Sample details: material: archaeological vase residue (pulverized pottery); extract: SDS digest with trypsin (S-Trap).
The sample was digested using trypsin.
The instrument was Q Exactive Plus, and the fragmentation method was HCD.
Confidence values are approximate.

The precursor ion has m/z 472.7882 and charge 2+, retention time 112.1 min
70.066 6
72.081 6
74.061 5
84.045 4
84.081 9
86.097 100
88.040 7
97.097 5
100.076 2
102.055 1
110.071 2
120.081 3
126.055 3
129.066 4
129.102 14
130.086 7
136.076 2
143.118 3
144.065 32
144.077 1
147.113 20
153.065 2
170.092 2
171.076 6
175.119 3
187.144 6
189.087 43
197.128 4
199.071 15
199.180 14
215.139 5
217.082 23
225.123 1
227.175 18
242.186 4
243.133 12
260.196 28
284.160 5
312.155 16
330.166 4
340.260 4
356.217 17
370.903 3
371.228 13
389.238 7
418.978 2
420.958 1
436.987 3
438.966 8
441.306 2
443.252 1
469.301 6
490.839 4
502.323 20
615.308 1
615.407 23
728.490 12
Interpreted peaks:
| m/z | ion |
|---|---|
| 147.113 | y1 +K |
| 260.196 | y2 +L |
| 389.238 | y3 +E |
| 502.323 | y4 +L |
| 615.407 | y5 +L |
| 728.490 | y6 +L |
| 217.082 | b2 +DT |
| 330.166 | b3 +L |
| 443.252 | b4 +L |
| 129.102 | y1-18 |
| 130.086 | y1-17 |
| 242.186 | y2-18 |
| 371.228 | y3-18 |
| 199.071 | b2-18 |
| 312.155 | b3-18 |
| 88.040 | a1 |
| 189.087 | a2 |
| 187.144 | int. TL-28 |
| 197.128 | int. TL-18 |
| 199.180 | int. LL-28 |
| 215.139 | int. TL |
| 225.123 | int. LE-18 |
| 227.175 | int. LL |
| 243.133 | int. LE |
| 340.260 | int. LLL |
| 356.217 | int. LLE |
| 441.306 | int. TLLL |
| 469.301 | int. LLLE |
| 74.061 | imm(T) |
| 84.045 | imm(E-18) |
| 84.081 | imm(K-17) |
| 86.097 | imm(L/I) |
| 102.055 | imm(E) |
Candidate: DTLLLELK
Posterior probability: 90%
PTMs: none | Mass error: +3.0 ppm | Explained intensity: 81% | Neutral mass: 943.562 Da